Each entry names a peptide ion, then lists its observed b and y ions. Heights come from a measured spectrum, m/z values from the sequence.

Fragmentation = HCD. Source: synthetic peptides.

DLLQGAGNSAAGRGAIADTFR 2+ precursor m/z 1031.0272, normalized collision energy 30
(175.119,19) "y1",
(229.118,11) "b2",
(322.187,4) "y2",
(342.202,5) "b3",
(423.235,85) "y3",
(470.261,4) "b4",
(527.282,2) "b5",
(538.262,5) "y4",
(609.299,7) "y5",
(646.839,3) "y13^2",
(722.383,2) "y6",
(732.371,2) "y15^2",
(793.420,2) "y7",
(796.400,5) "y17^2",
(850.442,10) "y8",
(860.430,3) "y18^2",
(916.972,6) "y19^2",
(973.514,100) "y20^2",
(1211.613,4) "b13",
(1452.755,3) "b16",
(1523.792,5) "b17",
(1638.819,42) "b18"

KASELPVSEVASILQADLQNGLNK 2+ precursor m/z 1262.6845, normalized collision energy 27
(261.156,14) "y2",
(374.240,5) "y3",
(416.214,12) "b4",
(431.261,20) "y4",
(529.298,100) "b5",
(545.304,26) "y5",
(626.351,5) "b6",
(673.363,17) "y6",
(725.419,30) "b7",
(786.447,45) "y7",
(812.451,12) "b8",
(901.474,28) "y8",
(941.494,23) "b9",
(972.511,31) "y9",
(998.539,9) "y19^2",
(1040.562,36) "b10",
(1047.557,3) "b20^2",
(1055.081,5) "y20^2",
(1076.068,5) "b21^2",
(1100.569,34) "y10",
(1111.599,32) "b11",
(1132.610,5) "b22^2",
(1189.632,7) "b23^2",
(1198.631,23) "b12",
(1198.637,23) "y23^2",
(1213.654,60) "y11",
(1311.715,43) "b13",
(1326.738,16) "y12",
(1413.770,39) "y13",
(1424.800,26) "b14",
(1484.807,34) "y14",
(1552.858,11) "b15",
(1583.875,15) "y15",
(1623.895,12) "b16",
(1712.918,6) "y16",
(1738.922,19) "b17",
(1799.950,17) "y17",
(1852.006,4) "b18",
(1899.018,4) "y18",
(1980.065,9) "b19",
(1996.071,42) "y19"

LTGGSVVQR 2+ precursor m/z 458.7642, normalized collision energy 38
(175.119,19) "y1",
(215.139,11) "b2",
(303.178,7) "y2",
(402.246,14) "y3",
(501.314,8) "y4",
(588.346,9) "y5",
(645.368,16) "y6",
(702.389,100) "y7",
(803.437,44) "y8"

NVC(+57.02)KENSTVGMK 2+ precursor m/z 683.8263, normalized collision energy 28
(147.113,12) "y1",
(214.119,24) "b2",
(278.153,4) "y2",
(335.175,25) "y3",
(374.149,16) "b3",
(434.243,5) "y4",
(535.291,4) "y5",
(545.253,3) "b10^2",
(577.271,100) "y10^2",
(622.323,10) "y6",
(626.805,25) "y11^2",
(736.366,14) "y7",
(865.408,41) "y8",
(993.503,34) "y9",
(1032.478,4) "b9",
(1153.534,65) "y10",
(1220.540,5) "b11"

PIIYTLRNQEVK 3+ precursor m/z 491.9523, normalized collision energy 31
(147.113,18) "y1",
(211.144,29) "b2",
(246.181,17) "y2",
(324.228,3) "b3",
(443.759,2) "y7^2",
(494.283,5) "y8^2",
(575.814,28) "y9^2",
(614.838,6) "b10^2",
(632.356,100) "y10^2",
(688.898,46) "y11^2",
(987.558,3) "y8",
(1150.621,5) "y9"

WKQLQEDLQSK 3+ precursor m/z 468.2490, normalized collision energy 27
(147.113,18) "y1",
(222.124,2) "b3^2",
(234.145,34) "y2",
(238.147,3) "y4^2",
(278.666,7) "b4^2",
(315.182,8) "b2",
(342.695,5) "b5^2",
(362.203,20) "y3",
(407.216,2) "b6^2",
(424.211,4) "y7^2",
(443.240,15) "b3",
(464.730,3) "b7^2",
(475.287,43) "y4",
(480.753,2) "y8^2",
(521.272,3) "b8^2",
(544.783,2) "y9^2",
(556.324,11) "b4",
(590.314,61) "y5",
(608.830,81) "y10^2",
(628.817,3) "b10^2",
(684.383,4) "b5",
(719.357,100) "y6",
(847.416,10) "y7",
(928.452,4) "b7",
(960.500,10) "y8",
(1088.558,4) "y9"

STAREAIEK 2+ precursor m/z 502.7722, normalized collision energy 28
(147.113,53) "y1",
(189.087,6) "b2",
(276.155,28) "y2",
(308.656,6) "b6^2",
(365.198,2) "b7^2",
(389.239,5) "y3",
(408.732,3) "y7^2",
(416.225,4) "b4",
(429.719,2) "b8^2",
(459.256,5) "y8^2",
(460.277,5) "y4",
(545.268,5) "b5",
(589.319,3) "y5",
(616.305,27) "b6",
(729.389,82) "b7",
(816.457,6) "y7",
(858.432,100) "b8"

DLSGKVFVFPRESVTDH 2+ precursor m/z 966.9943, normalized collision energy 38
(156.077,100) "y1",
(229.118,50) "b2",
(271.104,25) "y2",
(316.150,16) "b3",
(372.151,16) "y3",
(373.172,8) "b4",
(471.220,5) "y4",
(501.267,14) "b5",
(558.252,4) "y5",
(600.335,39) "b6",
(687.294,4) "y6",
(747.404,13) "b7",
(843.396,3) "y7",
(846.472,5) "b8",
(940.448,26) "y8",
(1087.517,33) "y9",
(1186.585,20) "y10",
(1333.654,47) "y11",
(1432.722,26) "y12",
(1462.769,6) "b13",
(1617.838,2) "y14",
(1704.870,2) "y15",
(1777.912,4) "b16"

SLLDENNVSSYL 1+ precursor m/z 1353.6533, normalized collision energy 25
(314.207,2) "b3",
(429.234,3) "b4",
(558.277,8) "b5",
(672.320,7) "b6",
(682.341,7) "y6",
(786.363,35) "b7",
(796.384,6) "y7",
(885.431,100) "b8",
(925.426,3) "y8",
(972.463,25) "b9",
(1059.495,19) "b10",
(1153.537,6) "y10",
(1222.559,23) "b11"

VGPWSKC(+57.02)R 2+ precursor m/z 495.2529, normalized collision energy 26
(157.097,3) "b2",
(175.119,2) "y1",
(254.150,2) "b3",
(335.150,3) "y2",
(368.682,3) "y5^2",
(408.197,3) "b7^2",
(417.208,100) "y6^2",
(440.229,1) "b4",
(445.719,86) "y7^2",
(463.245,5) "y3",
(550.277,22) "y4",
(655.356,1) "b6",
(736.356,12) "y5",
(815.387,1) "b7",
(833.409,8) "y6",
(890.430,5) "y7"

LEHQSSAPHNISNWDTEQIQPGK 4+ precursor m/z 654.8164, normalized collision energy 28
(147.113,7) "y1",
(204.134,9) "y2",
(243.134,5) "b2",
(301.187,100) "y3",
(380.193,6) "b3",
(400.219,4) "y7^2",
(429.246,13) "y4",
(450.743,6) "y8^2",
(494.236,3) "b9^2",
(508.251,7) "b4",
(508.256,7) "y9^2",
(542.330,16) "y5",
(551.257,7) "b10^2",
(595.283,7) "b5",
(601.296,6) "y10^2",
(606.612,8) "b16^3",
(607.799,10) "b11^2",
(651.315,16) "b12^2",
(670.388,25) "y6",
(708.337,43) "b13^2",
(753.353,8) "b7",
(799.431,12) "y7",
(801.376,14) "b14^2",
(850.405,9) "b8",
(858.890,34) "b15^2",
(900.479,22) "y8",
(909.414,12) "b16^2",
(973.935,13) "b17^2",
(1015.505,7) "y9",
(1037.964,15) "b18^2"

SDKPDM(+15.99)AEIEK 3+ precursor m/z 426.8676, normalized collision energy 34
(147.113,100) "y1",
(203.066,39) "b2",
(272.124,15) "b5^2",
(276.155,67) "y2",
(331.161,6) "b3",
(345.642,17) "b6^2",
(389.239,69) "y3",
(428.214,2) "b4",
(474.721,40) "y8^2",
(518.282,50) "y4",
(538.768,18) "y9^2",
(543.241,70) "b5",
(589.319,63) "y5",
(596.282,10) "y10^2",
(690.276,17) "b6",
(736.355,12) "y6",
(761.313,8) "b7",
(851.382,12) "y7",
(890.356,7) "b8",
(948.434,44) "y8"

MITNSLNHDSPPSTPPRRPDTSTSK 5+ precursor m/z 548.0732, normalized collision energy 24
(147.113,6) "y1",
(234.145,1) "y2",
(245.132,100) "b2",
(346.180,10) "b3",
(456.224,2) "b8^2",
(460.222,1) "b4",
(509.602,4) "y14^3",
(513.737,1) "b9^2",
(523.272,6) "y5",
(524.281,2) "y9^2",
(541.953,28) "y15^3",
(547.254,2) "b5",
(557.253,2) "b10^2",
(570.964,27) "y16^3",
(605.780,1) "b11^2",
(609.306,19) "y17^3",
(621.333,3) "y11^2",
(654.992,19) "y18^3",
(660.339,1) "b6",
(671.857,1) "y12^2",
(693.007,18) "y19^3",
(715.373,3) "y13^2",
(730.701,8) "y20^3",
(735.352,1) "y7",
(759.712,40) "y21^3",
(763.900,15) "y14^2",
(774.381,1) "b7",
(797.726,29) "y22^3",
(801.389,4) "b22^3",
(812.426,6) "y15^2",
(831.409,17) "y23^3",
(835.071,3) "b23^3",
(855.942,4) "y16^2",
(911.440,1) "b8",
(913.456,2) "y17^2",
(981.985,1) "y18^2"